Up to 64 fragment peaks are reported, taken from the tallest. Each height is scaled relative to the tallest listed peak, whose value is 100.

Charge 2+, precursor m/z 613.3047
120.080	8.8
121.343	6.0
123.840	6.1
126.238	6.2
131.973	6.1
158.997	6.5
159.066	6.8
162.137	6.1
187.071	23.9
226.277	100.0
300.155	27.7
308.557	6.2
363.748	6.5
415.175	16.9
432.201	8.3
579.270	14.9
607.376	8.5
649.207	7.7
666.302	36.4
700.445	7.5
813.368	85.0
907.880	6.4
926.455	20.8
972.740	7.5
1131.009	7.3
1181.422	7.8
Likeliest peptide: EGLIFSFPC[+57.0215]R 0.99
Modified residues: carbamidomethylation on C9 | Chemical formula: C56H84N14O15S | Theoretical neutral mass: 1224.5961 Da | Matched intensity: 54%
Matched peaks:
120.080	8.8 imm. F
121.343	6.0 ?
123.840	6.1 ?
126.238	6.2 ?
131.973	6.1 ?
158.997	6.5 ?
159.066	6.8 ?
162.137	6.1 ?
187.071	23.9 b2
226.277	100.0 ?
300.155	27.7 b3
308.557	6.2 ?
363.748	6.5 ?
415.175	16.9 y3-NH3
432.201	8.3 y3
579.270	14.9 y4
607.376	8.5 ?
649.207	7.7 ?
666.302	36.4 y5
700.445	7.5 ?
813.368	85.0 y6
907.880	6.4 ?
926.455	20.8 y7
972.740	7.5 ?
1131.009	7.3 ?
1181.422	7.8 ?

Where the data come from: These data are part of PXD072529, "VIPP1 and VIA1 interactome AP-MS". Species in the dataset: Synechocystis sp. PCC 6803 and Chlamydomonas reinhardtii. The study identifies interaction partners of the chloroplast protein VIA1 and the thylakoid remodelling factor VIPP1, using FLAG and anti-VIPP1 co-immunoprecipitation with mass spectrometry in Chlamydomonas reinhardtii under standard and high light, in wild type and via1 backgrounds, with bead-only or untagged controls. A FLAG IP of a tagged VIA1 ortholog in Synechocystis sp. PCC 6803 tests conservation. Sample details: extract: co-immunoprecipitation eluate, in-gel trypsin digest. Digestion protease: trypsin. Precursors were fragmented using HCD.